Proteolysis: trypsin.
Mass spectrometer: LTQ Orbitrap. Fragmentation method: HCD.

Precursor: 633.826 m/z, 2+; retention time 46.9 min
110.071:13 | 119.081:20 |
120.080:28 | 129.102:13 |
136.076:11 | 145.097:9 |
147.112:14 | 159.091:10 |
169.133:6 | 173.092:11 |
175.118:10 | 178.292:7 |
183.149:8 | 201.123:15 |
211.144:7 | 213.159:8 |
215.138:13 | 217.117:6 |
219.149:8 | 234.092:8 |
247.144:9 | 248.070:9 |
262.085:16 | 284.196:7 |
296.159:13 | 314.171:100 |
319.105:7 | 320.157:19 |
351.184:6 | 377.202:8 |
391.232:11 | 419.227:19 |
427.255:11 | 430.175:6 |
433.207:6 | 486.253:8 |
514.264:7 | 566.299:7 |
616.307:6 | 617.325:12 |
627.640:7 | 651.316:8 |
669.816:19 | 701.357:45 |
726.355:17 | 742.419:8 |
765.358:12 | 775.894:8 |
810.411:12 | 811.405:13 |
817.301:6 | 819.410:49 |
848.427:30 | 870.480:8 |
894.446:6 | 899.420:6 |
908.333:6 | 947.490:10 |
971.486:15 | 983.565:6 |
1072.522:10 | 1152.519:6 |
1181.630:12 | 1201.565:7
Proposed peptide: TAFVFPGQGSQK (confident, 99%)
Modified residues: none | Calculated monoisotopic mass: 1265.6404 Da | Bonds covered: 6 of 11 | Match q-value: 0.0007 | Neutral mass: 1265.637 Da
Peak labels:
ion	m/z
y(7)	701.357
b(8)	848.427
imm F	120.080
b(4)	419.227
b(3)	320.157
y(1)	147.112
y(1)-H2O	129.102
a(4)	391.232
b(2)	173.092
y(9)	947.490
a(2)	145.097
b(5)	566.299
y(7) 2+	351.184